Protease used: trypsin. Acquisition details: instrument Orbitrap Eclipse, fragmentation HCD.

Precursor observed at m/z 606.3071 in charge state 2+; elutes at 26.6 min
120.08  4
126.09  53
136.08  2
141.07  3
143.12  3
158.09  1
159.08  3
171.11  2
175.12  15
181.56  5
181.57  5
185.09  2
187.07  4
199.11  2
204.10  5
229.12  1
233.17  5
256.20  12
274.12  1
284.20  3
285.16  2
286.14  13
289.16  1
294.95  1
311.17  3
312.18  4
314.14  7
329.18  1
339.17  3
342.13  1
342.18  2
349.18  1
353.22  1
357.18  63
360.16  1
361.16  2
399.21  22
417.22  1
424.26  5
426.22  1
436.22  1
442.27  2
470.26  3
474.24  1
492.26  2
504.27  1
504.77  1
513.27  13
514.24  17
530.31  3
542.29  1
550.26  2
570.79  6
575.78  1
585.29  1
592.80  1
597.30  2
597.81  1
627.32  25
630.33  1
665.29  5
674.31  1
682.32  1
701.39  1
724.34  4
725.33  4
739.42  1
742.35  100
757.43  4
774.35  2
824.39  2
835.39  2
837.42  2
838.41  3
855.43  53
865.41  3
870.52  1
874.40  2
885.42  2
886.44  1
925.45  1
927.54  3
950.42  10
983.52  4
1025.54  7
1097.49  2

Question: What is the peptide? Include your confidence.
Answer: ADK(+42.01)IDLDSHR (very strong, 99%)

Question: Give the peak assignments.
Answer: imm. K(ac)-NH3 (126.09), imm. K(ac) (143.12), y1-NH3 (158.09), a2 (159.08), y1 (175.12), b2 (187.07), int ID (229.12), int K(+42.01)I-CO (256.20), int K(+42.01)I (284.20), int DK(+42.01) (286.14), y2 (312.18), a3 (329.18), b3-H2O (339.17), b3 (357.18), y3 (399.21), a4 (442.27), b4 (470.26), y8-H2O 2+ (504.27), y8-NH3 2+ (504.77), y8 2+ (513.27), y4 (514.24), y9 2+ (570.79), b5 (585.29), p-H2O 2+ (597.30), y5 (627.32), y6-H2O (724.34), y6-NH3 (725.33), y6 (742.35), y7-H2O (837.42), y7-NH3 (838.41), y7 (855.43), y8 (1025.54)

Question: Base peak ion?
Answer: It is y6 at m/z 742.35: the last 6 residues (DLDSHR), charge 1+.

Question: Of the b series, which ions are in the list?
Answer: b2, b3, b4 and b5.